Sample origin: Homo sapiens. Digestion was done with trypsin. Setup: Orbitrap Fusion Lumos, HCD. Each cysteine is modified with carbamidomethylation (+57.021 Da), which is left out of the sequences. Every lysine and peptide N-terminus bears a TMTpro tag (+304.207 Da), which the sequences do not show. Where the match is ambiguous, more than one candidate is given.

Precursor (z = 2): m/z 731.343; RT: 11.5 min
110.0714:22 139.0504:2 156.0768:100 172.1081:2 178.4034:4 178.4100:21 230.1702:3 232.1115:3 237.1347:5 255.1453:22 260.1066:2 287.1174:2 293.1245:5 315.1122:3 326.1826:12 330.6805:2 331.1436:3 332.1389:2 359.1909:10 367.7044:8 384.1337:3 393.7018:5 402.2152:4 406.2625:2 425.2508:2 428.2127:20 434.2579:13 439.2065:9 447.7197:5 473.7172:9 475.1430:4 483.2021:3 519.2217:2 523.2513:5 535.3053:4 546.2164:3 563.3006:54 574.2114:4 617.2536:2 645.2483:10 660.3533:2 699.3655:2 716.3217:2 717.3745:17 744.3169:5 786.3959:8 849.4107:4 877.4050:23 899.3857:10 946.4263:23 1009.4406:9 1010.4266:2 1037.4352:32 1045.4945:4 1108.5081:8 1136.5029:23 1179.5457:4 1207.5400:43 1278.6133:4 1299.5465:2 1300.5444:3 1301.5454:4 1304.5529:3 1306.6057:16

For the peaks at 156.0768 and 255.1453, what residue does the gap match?
gap=99.0685; residue=valine (V); residue mass=99.0684

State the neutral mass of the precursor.
Mass (neutral) 1460.671 Da, computed as (m/z − 1.00728) × 2.

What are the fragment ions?
156.0768,y(1)+ +H
255.1453,y(2)+ +V
326.1826,y(3)+ +A
425.2508,y(4)+ +V
899.3857,y(8)+
434.2579,b(1)+ +E
563.3006,b(2)+ +E
660.3533,b(3)+ +P
717.3745,b(4)+ +G
877.4050,b(5)+ +C
1037.4352,b(6)+ +C
1136.5029,b(7)+ +V
1207.5400,b(8)+ +A
1306.6057,b(9)+ +V
237.1347,y(2)-H2O+
1010.4266,y(9)-H2O+
699.3655,b(4)-H2O+
406.2625,a(1)+
535.3053,a(2)+
849.4107,a(5)+
1009.4406,a(6)+
1108.5081,a(7)+
1179.5457,a(8)+
1278.6133,a(9)+
232.1115,internal CV-CO
260.1066,internal CV
315.1122,internal PGC
331.1436,internal CVA
475.1430,internal PGCC
574.2114,internal PGCCV
645.2483,internal PGCCVA
110.0714,H immonium

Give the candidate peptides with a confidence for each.
EEPGCCVAVH [99%]